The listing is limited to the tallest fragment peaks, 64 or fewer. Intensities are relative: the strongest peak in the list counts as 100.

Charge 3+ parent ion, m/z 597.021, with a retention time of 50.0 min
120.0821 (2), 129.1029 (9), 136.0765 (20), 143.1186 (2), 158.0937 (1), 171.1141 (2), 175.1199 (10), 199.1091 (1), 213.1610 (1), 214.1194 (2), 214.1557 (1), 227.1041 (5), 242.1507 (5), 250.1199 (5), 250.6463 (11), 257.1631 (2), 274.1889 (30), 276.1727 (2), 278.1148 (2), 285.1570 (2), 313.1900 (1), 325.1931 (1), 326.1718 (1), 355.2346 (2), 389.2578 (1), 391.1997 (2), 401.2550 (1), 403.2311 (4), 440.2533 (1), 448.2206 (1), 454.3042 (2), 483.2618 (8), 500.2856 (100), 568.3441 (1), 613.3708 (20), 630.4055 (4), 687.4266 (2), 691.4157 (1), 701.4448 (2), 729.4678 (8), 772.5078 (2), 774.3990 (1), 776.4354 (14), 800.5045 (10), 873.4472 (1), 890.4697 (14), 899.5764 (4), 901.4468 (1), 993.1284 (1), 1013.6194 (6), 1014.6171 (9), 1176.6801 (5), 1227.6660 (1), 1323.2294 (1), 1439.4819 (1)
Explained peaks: 500.2856 y4+; 274.1889 y2+; 136.0765 imm. Y; 613.3708 y5+; 776.4354 y6+; 890.4697 y7+; 250.6463 y4++; 800.5045 b7+; 175.1199 y1+; 483.2618 y4-NH3+; 729.4678 b6+; 1013.6194 b9+; 1176.6801 b10+; 250.1199 internal NY-CO; 242.1507 internal IQ; 227.1041 internal PE; 899.5764 b8+; 630.4055 b5+; 403.2311 y3+; 171.1141 internal VA; 143.1186 internal VA-CO; 278.1148 internal NY; 285.1570 internal AVN; 214.1194 internal VN; 120.0821 imm. F; 276.1727 b2+; 257.1631 y2-NH3+; 355.2346 internal IQL; 772.5078 a7+; 454.3042 internal IQLV; 391.1997 internal NYI; 158.0937 y1-NH3+; 214.1557 internal IQ-CO; 873.4472 y7-NH3+; 199.1091 internal PE-CO; 448.2206 internal AVNY; 213.1610 internal LV; 326.1718 internal PEV; 389.2578 b3+
Interpretation: FKIQLVAVNYIPEVR 98%
Modified residues: none | Chemical formula: C85H137N21O21 | Theoretical neutral mass: 1788.0298 Da | Share of listed intensity explained: 89% | From protein: Dynactin subunit 4 (DCTN4, Q9UJW0) | Location: 296-310 | Precursor neutral mass: 1788.041 Da

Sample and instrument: The sample was taken from Homo sapiens. Enzyme: trypsin. Spectra were acquired by HCD fragmentation.